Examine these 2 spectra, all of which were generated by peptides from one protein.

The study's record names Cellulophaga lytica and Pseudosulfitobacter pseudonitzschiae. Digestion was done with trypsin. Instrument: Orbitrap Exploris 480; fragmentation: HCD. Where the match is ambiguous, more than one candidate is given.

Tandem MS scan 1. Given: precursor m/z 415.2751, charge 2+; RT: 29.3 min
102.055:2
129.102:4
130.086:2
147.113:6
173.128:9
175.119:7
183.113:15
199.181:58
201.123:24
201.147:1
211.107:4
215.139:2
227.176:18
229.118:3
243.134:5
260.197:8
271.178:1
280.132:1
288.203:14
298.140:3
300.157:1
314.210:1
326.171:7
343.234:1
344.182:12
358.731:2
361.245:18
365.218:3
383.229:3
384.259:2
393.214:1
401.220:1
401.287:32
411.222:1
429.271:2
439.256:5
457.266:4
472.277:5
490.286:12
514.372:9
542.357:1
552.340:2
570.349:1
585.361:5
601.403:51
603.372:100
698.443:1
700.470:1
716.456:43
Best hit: LLLETLK (firm, 99%)
Fragment annotation: y5 = 603.37, a2 = 199.18, y6 = 716.46, y3 = 361.25, b2 = 227.18, LET internal = 344.18, y4 = 490.29, y2 = 260.20, LET-H2O internal = 326.17, y1 = 147.11, LE internal = 243.13, y4-H2O = 472.28, y5-H2O = 585.36, y1-H2O = 129.10, LLET internal = 457.27, imm(E) = 102.06, TL internal = 215.14, b5-H2O = 552.34, y6++ = 358.73, y1-NH3 = 130.09, y6-H2O = 698.44, b5 = 570.35, a5 = 542.36, y3-H2O = 343.23
Likely also present: EVSLLLR [z=2] - y1 = 175.12, b2 = 229.12, y2 = 288.20, y3 = 401.29, y4 = 514.37, y5 = 601.40, y6 = 700.47

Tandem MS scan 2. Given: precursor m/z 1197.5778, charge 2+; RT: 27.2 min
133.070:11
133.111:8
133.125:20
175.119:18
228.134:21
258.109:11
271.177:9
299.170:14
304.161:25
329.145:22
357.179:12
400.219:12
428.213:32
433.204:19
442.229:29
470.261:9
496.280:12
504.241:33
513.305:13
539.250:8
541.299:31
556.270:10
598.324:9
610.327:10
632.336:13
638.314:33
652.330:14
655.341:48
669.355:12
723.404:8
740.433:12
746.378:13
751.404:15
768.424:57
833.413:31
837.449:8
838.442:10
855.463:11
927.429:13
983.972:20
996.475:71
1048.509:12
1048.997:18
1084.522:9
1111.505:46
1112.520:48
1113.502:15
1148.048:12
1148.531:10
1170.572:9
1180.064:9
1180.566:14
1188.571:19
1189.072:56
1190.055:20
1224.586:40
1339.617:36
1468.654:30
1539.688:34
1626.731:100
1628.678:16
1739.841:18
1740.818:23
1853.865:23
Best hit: VAGAELNISAEDIDYSNKAEER (firm, 99%)
Fragment annotation: y14 = 1626.73, y8 = 996.48, b8 = 768.42, parent-NH3++ = 1189.07, b7 = 655.34, y20++ = 1112.52, y9 = 1111.51, y10 = 1224.59, y11 = 1339.62, y13 = 1539.69, b7-NH3 = 638.31, y4 = 504.24, b5 = 428.21, b6 = 541.30, y7 = 833.41, y12 = 1468.65, y2 = 304.16, y16 = 1853.87, AGAE internal = 329.15, b3 = 228.13, y17++ = 983.97, y3 = 433.20, parent-H2O++ = 1188.57, y1 = 175.12, b8-NH3 = 751.40, b4 = 299.17, y6 = 746.38, a6 = 513.31, y5 = 632.34, y16++ = 927.43, a5 = 400.22, ELN internal = 357.18, y21++ = 1148.05, a8 = 740.43, GAE internal = 258.11, b9 = 855.46, b12 = 1170.57, ELNI internal = 470.26, a4 = 271.18, b9-H2O = 837.45

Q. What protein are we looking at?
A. Beta sliding clamp (Celly_3202, F0REK4, Cellulophaga lytica).

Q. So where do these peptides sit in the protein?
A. LLLETLK (73-79), VAGAELNISAEDIDYSNKAEER (284-305).

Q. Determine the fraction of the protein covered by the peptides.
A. Residues covered: 29; residues in the protein: 373; coverage: 8%.